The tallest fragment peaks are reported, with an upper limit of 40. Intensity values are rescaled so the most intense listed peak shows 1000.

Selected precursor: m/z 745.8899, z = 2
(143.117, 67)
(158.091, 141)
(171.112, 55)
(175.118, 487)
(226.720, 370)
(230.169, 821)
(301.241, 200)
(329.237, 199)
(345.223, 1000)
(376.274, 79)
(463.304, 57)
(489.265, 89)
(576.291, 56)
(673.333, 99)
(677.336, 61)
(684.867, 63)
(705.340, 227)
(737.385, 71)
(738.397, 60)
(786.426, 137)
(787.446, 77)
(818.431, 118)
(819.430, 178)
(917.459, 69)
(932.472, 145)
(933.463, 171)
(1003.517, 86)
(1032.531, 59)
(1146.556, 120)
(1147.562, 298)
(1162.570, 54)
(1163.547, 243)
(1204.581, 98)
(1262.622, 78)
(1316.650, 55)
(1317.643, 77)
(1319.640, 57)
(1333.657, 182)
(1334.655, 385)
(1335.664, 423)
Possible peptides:
1. (+229.16)-VC(+57.02)SELNVDGLR (confident)
Mods: a TMT 6/10/11-plex tag on the N-terminus and carbamidomethylation on C2; Elemental formula: C59[13C]4H108N17[15N]O21S; Theoretical neutral mass: 1489.7762 Da; Precursor mass error: -7.3 ppm; Bond coverage: 8 of 10; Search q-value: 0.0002
Ion assignments: internal GL-CO 143.117, y1-NH3+ 158.091, internal GL 171.112, y1+ 175.118, whole tag 230.169, a1+ 301.241, b1+ 329.237, y3+ 345.223, b2+ 489.265, b3+ 576.291, a4+ 677.336, b4+ 705.340, precursor-NH3++ 737.385, y7+ 786.426, b5+ 818.431, b6+ 932.472, b6+ isotope 933.463, b8+ 1146.556, y10+ 1162.570, b10+ 1316.650, b10+ isotope 1317.643

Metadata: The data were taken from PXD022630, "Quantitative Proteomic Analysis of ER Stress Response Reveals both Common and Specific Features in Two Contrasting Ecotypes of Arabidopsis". The biological material was derived from Arabidopsis thaliana. Conditions of this sample: material: whole seedlings. Protease for the digest: trypsin. For these measurements the instrument was Q Exactive and fragmentation was done by HCD.